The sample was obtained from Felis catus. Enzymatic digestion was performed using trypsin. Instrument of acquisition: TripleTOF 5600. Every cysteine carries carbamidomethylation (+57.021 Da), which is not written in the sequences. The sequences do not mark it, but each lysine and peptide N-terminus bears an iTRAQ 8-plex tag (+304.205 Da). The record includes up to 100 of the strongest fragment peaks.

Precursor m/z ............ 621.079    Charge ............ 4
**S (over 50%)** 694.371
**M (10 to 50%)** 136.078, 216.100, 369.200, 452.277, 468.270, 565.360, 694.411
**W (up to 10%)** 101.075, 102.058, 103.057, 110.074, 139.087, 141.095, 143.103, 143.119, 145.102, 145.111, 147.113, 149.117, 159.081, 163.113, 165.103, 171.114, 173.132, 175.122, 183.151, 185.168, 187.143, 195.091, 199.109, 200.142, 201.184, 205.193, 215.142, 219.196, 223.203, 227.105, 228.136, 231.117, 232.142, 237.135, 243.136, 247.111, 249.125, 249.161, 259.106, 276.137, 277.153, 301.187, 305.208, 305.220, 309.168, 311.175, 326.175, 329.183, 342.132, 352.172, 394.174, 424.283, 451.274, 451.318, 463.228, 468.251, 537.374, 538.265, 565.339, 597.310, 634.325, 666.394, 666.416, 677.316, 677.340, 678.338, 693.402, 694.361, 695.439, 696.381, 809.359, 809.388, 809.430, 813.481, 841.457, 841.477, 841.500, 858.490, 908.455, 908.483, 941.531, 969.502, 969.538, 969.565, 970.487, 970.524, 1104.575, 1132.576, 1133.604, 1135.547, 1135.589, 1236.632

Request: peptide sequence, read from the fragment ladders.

The uncharged mass of the precursor at m/z 621.079 (4+) is 2480.287 Da.

y series from the C-terminal end, starting value H2O + H+ (19.018):
y1 175.122: +156.104 = R
y2 232.142: +57.020 = G
y3 369.200: +137.058 = H
y4 468.270: +99.070 = V
y5 597.310: +129.040 = E
y6 694.361: +97.051 = P
y7 809.388: +115.027 = D
y8 908.455: +99.067 = V
y ion 1135.589: +227.134 = a gap that fits A + R, or L/I + N, or Q + V (order open)
y ion 1236.632: +101.043 = T
From the last y ion to the intact peptide (MH+): 1244.66 = an unread stretch

Beginning at a proton (1.007), read the b ions from the N-terminus:
b1 452.277: +451.270 = F with the terminal +304.21
b2 565.360: +113.083 = L/I
b3 694.411: +129.051 = E
b4 841.477: +147.066 = F
b5 969.538: +128.061 = Q

From b 969.538, y 1236.632 and the neutral mass: 276.13 = a gap that fits L/I + Y (order open)

Reading, N- to C-terminus: FLEFQ<gap 276.13>T<gap 227.134>VDPEVHGR (unresolved stretches are given as masses). L is written for L/I.

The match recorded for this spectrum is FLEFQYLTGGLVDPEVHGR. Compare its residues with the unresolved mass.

YL weighs 276.147, for the gap of 276.13.
GGL weighs 227.127, for the gap of 227.134.
Calculated mass 2480.301 Da; observed 2480.287 Da.

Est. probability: 0.99
Peaks accounted for:
- y1, 175.122
- y2, 232.142
- y3, 369.200
- y4, 468.270
- y5, 597.310
- y6, 694.361
- y7, 809.388
- y8, 908.455
- y11, 1135.589
- y12, 1236.632
- y18(3+), 677.340
- b1, 452.277
- b2, 565.360
- b3, 694.411
- b4, 841.477
- b5, 969.538
- b6, 1132.576
- y3-NH3, 352.172
- a1, 424.283
- a2, 537.374
- a3, 666.416
- a4, 813.481
- internal TGG, 216.100
- internal GGL, 228.136
- internal LTGG, 329.183
- internal DPE, 342.132
- internal PEVH, 463.228
- immonium H, 110.074
- immonium Y, 136.078